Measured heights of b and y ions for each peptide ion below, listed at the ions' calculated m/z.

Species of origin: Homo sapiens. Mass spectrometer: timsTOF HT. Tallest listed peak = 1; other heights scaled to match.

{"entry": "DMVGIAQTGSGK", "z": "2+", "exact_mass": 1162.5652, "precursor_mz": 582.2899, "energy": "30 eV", "peakList": [[247.075,0.397,"b2"],[403.165,0.567,"b4"],[449.235,0.390,"y5"],[577.294,1.000,"y6"],[648.331,0.773,"y7"],[761.415,0.227,"y8"],[818.437,0.794,"y9"],[917.505,0.738,"y10"]]}

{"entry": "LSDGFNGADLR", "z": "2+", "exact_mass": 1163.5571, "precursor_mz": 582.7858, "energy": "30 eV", "peakList": [[474.267,0.660,"y4"],[531.289,0.596,"y5"],[645.331,1.000,"y6"],[964.448,0.415,"y9"],[1051.480,0.617,"y10"]]}

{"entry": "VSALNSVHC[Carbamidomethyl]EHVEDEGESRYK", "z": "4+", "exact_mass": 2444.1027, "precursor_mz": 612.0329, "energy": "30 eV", "peakList": [[492.225,0.888,"y8(2+)"],[553.309,0.582,"y4"],[682.352,0.469,"y5"],[739.331,0.500,"y12(2+)"],[739.373,0.857,"y6"],[789.354,1.000,"b14(2+)"],[819.347,0.898,"y13(2+)"],[887.876,0.592,"y14(2+)"],[937.410,0.551,"y15(2+)"],[983.443,0.398,"y8"],[1112.485,0.337,"y9"]]}

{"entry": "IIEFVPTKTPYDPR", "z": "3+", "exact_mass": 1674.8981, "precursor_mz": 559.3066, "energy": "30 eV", "peakList": [[272.172,0.703,"y2"],[537.783,0.462,"y9(2+)"],[587.317,0.354,"y10(2+)"],[647.315,0.547,"y5"],[725.372,1.000,"y12(2+)"],[748.362,0.198,"y6"],[977.505,0.113,"y8"],[1074.558,0.434,"y9"]]}

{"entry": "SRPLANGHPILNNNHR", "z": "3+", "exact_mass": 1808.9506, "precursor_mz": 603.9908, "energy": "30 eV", "peakList": [[417.222,1.000,"b8(2+)"],[540.264,0.446,"y4"],[654.307,0.251,"y5"],[696.379,0.274,"b7"],[767.391,0.611,"y6"],[833.438,0.246,"b8"],[880.475,0.726,"y7"],[977.528,0.200,"y8"]]}

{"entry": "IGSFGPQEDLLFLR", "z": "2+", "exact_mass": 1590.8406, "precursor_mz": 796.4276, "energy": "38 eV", "peakList": [[258.145,0.588,"b3"],[288.203,0.778,"y2"],[405.213,0.288,"b4"],[435.271,0.418,"y3"],[462.235,1.000,"b5"],[548.355,0.542,"y4"],[559.287,0.771,"b6"],[661.440,0.680,"y5"],[776.466,0.503,"y6"],[905.509,0.412,"y7"],[931.416,0.627,"b9"],[1033.568,0.641,"y8"],[1130.620,0.836,"y9"],[1157.584,0.209,"b11"],[1187.642,0.307,"y10"],[1417.736,0.811,"b13"]]}

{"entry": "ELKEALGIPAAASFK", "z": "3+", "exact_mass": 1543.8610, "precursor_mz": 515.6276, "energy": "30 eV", "peakList": [[262.147,1.000,"y5(2+)"],[346.192,0.848,"y7(2+)"],[500.271,0.985,"b4"],[523.287,0.790,"y5"],[594.325,0.355,"y6"],[684.393,0.442,"b6"],[691.377,0.471,"y7"],[741.414,0.297,"b7"],[854.498,0.500,"b8"],[951.551,0.275,"b9"]]}

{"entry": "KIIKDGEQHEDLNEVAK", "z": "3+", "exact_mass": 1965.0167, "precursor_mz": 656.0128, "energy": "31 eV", "peakList": [[242.186,1.000,"b2"],[525.291,0.793,"b9(2+)"],[527.762,0.614,"y9(2+)"],[656.312,0.743,"y11(2+)"],[742.337,0.700,"y13(2+)"],[784.456,0.628,"b7"],[825.410,0.521,"b14(2+)"],[862.926,0.579,"y15(2+)"],[910.463,0.500,"b16(2+)"],[912.515,0.343,"b8"],[917.457,0.479,"y8"],[919.468,0.407,"y16(2+)"]]}

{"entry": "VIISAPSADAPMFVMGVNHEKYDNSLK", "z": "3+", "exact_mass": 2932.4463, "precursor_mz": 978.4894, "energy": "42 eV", "peakList": [[413.276,1.000,"b4"],[484.313,0.538,"b5"],[739.362,0.492,"y6"],[739.435,0.341,"b8"],[996.500,0.477,"y8"],[1133.535,0.508,"y20(2+)"],[1225.578,0.583,"y22(2+)"],[1261.096,0.348,"y23(2+)"],[1304.612,0.856,"y24(2+)"]]}

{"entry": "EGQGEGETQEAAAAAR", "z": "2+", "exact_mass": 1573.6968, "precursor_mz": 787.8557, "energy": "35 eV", "peakList": [[315.130,0.400,"b3"],[317.193,0.339,"y3"],[388.230,0.376,"y4"],[459.267,0.442,"y5"],[530.305,0.685,"y6"],[558.215,0.467,"b6"],[659.347,0.352,"y7"],[687.258,0.521,"b7"],[787.406,1.000,"y8"],[788.306,0.315,"b8"],[888.453,0.558,"y9"],[1017.496,0.236,"y10"],[1045.407,0.558,"b10"],[1074.517,0.327,"y11"],[1203.560,0.333,"y12"],[1258.518,0.212,"b13"],[1260.582,0.297,"y13"],[1329.555,0.267,"b14"]]}

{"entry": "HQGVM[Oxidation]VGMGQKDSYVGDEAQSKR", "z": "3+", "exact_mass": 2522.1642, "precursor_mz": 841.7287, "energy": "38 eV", "peakList": [[422.215,0.398,"b4"],[668.318,0.684,"b6"],[725.340,0.398,"b7"],[805.892,0.449,"y14(2+)"],[833.411,0.531,"y7"],[856.380,0.428,"b8"],[890.433,0.582,"y8"],[913.402,0.612,"b9"],[989.501,1.000,"y9"],[1041.460,0.765,"b10"],[1152.564,0.408,"y10"],[1193.560,0.949,"y22(2+)"]]}